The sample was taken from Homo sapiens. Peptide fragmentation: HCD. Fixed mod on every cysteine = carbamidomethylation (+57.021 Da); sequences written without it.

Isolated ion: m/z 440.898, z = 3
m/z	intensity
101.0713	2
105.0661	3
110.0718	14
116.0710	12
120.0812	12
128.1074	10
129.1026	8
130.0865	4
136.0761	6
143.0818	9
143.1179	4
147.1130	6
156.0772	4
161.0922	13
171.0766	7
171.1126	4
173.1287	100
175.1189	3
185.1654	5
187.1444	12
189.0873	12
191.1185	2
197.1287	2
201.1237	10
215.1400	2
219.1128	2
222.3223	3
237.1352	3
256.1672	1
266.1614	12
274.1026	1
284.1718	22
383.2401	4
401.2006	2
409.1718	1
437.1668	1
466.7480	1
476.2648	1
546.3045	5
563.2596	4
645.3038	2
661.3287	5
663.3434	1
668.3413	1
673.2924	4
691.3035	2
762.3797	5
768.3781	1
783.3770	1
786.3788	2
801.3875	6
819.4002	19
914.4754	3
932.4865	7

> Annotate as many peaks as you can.
147.1130 y(1) +K | 284.1718 y(2) +H | 383.2401 y(3) +V | 546.3045 y(4) +Y | 661.3287 y(5) +D | 762.3797 y(6) +T | 819.4002 y(7) +G | 932.4865 y(8) +L | 466.7480 y(8)^2+ | 201.1237 b(2) +SI | 129.1026 y(1)-H2O | 130.0865 y(1)-NH3 | 266.1614 y(2)-H2O | 801.3875 y(7)-H2O | 401.2006 y(7)-H2O^2+ | 914.4754 y(8)-H2O | 173.1287 a(2) | 143.1179 int LG-CO | 161.0922 int ST-CO | 171.0766 int ST-H2O | 171.1126 int LG | 187.1444 int TL-CO | 189.0873 int ST | 197.1287 int TL-H2O | 215.1400 int TL | 237.1352 int VH | 274.1026 int GTD | 437.1668 int GTDY | 110.0718 imm. H | 136.0761 imm. Y

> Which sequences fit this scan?
SISTLGTDYVHK
Assignment confidence: high